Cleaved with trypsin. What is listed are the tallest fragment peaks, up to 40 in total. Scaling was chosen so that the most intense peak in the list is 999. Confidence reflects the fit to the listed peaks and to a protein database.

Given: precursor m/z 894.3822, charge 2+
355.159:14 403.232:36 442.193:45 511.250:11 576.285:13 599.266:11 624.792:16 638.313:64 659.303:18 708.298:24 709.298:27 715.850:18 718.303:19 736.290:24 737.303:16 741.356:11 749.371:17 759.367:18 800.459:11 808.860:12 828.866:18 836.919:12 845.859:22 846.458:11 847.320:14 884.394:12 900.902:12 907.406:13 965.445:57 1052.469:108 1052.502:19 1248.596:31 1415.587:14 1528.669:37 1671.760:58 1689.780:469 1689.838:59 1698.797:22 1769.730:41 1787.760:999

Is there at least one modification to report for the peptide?
Yes, specifically phosphorylation on S5 and carbamidomethylation on C11.

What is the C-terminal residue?
Arginine, R.

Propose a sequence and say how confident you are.
DGSIS[+79.9663]PVSSEC[+57.0215]SVVER, 99%

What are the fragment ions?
{"b4-H2O+": 355.159, "y3+": 403.232, "b5-H3PO4+": 442.193, "y11++": 624.792, "b7-H3PO4+": 638.313, "y12-H3PO4++": 659.303, "y12++": 708.298, "y13-H3PO4++": 715.850, "b7+": 736.290, "y6+": 749.371, "y14-H3PO4++": 759.367, "y8+": 965.445, "y9+": 1052.469, "y11+": 1248.596, "y12+": 1415.587, "y13+": 1528.669, "parent+": 1787.760}